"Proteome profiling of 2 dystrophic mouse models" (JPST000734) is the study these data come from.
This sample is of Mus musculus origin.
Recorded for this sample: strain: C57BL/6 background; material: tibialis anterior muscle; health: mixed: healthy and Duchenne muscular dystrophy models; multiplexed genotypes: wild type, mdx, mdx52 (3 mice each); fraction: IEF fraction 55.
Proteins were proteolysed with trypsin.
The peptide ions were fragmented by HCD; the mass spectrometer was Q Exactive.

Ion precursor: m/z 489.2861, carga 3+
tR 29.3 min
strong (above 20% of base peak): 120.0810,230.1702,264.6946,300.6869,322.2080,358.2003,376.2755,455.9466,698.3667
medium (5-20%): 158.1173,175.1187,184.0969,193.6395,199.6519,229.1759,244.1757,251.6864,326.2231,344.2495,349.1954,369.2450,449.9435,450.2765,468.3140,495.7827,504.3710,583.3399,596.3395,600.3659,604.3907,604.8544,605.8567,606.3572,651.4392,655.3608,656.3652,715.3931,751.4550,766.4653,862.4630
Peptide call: [TMT6plex]-RVDDFK[Succinyl]K[TMT6plex] - high
Mods: a TMT 6/10/11-plex tag on the N-terminus, succinylation on K6 and a TMT 6/10/11-plex tag on K7
Calculated mass: 1464.8342 Da
Source protein: Caveolae-associated protein 1 (Cavin1, O54724)
Position in protein: 230-236
Measured neutral mass: 1464.836 Da
Fragment annotation: 120.08 imm. F, 193.64 b1(2+), 230.17 tag ion, 300.69 b3(2+), 349.20 b4-H2O(2+), 358.20 b4(2+), 376.28 y1, 468.31 b2-NH3, 583.34 b3-NH3, 600.37 b3, 604.39 y2, 698.37 b4-NH3, 715.39 b4, 751.46 y3, 862.46 b5